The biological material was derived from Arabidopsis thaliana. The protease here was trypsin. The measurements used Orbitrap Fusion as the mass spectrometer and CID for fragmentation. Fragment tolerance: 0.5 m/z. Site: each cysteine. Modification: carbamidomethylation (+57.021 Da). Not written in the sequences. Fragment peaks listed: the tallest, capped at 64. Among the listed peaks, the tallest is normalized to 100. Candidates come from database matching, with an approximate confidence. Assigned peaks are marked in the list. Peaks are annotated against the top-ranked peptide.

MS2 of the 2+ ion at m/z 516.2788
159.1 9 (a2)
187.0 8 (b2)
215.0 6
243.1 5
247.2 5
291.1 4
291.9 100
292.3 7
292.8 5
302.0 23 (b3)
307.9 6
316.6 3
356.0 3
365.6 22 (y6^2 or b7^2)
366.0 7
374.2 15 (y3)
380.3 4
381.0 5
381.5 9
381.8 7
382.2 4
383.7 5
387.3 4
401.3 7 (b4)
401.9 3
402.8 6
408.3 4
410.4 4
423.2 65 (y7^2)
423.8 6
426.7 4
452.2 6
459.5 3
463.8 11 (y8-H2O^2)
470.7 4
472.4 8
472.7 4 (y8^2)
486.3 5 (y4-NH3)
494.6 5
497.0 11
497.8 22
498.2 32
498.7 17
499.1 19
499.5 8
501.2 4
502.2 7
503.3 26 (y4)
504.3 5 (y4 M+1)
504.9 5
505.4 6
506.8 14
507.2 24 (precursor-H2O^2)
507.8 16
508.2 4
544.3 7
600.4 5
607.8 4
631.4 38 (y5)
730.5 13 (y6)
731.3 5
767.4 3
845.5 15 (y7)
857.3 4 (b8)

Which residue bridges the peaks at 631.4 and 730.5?
The gap equals 99.1 and corresponds to valine (V), which has a residue mass of 99.1.

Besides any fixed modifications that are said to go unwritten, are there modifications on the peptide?
None to report.

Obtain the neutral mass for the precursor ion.
It comes to 1030.543 Da, via (m/z − 1.00728) × 2.

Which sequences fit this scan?
SVDVKEAQR [very strong, 99%]

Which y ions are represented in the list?
y3, y4, y5, y6, y7 and y8.